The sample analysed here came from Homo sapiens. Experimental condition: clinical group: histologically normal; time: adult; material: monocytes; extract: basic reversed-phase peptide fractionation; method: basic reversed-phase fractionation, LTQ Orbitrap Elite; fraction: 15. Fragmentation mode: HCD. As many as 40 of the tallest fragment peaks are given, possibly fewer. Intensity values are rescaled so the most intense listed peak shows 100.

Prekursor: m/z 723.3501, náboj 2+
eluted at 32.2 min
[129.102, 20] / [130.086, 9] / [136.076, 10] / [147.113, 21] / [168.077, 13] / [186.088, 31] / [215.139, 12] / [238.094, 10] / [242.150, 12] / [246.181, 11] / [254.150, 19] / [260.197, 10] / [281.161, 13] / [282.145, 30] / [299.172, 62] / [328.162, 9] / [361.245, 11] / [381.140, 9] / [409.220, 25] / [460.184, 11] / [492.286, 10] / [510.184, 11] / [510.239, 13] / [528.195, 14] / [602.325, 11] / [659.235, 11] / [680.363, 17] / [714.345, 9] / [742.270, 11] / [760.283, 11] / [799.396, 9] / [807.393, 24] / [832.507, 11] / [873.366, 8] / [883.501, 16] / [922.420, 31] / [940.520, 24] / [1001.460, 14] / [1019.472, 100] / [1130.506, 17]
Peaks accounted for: 1019.472 [y9]; 299.172 [b3]; 186.088 [b2]; 922.420 [y8]; 282.145 [b3-NH3]; 409.220 [b4-H2O]; 807.393 [y7]; 147.113 [y1]; 129.102 [y1-H2O]; 1130.506 [y10-NH3]; 1001.460 [y9-H2O]; 528.195 [internal-PN(+0.98)GEE]; 510.239 [y9++]; 168.077 [b2-H2O]; 281.161 [b3-H2O]; 242.150 [internal-LQ]; 215.139 [internal-TL]; 361.245 [y3]; 659.235 [internal-PN(+0.98)GEEM]; 492.286 [y4]; 260.197 [y2]; 714.345 [precursor-H2O++]; 130.086 [y1-NH3]
Top candidate: QGLQPN(+0.98)GEEMTLK (confident, 99%)
Formula: C60H100N16O23S; Precursor error: -0.8 ppm; Share of listed intensity explained: 71%; Cleavages seen: 9 of 12; Protein: Ubiquitin-like modifier-activating enzyme 1 (UBA1, P22314); Location: 961-973; Measured neutral mass: 1444.686 Da; Residues whose order the peaks leave open: Q1-G2, G7-E9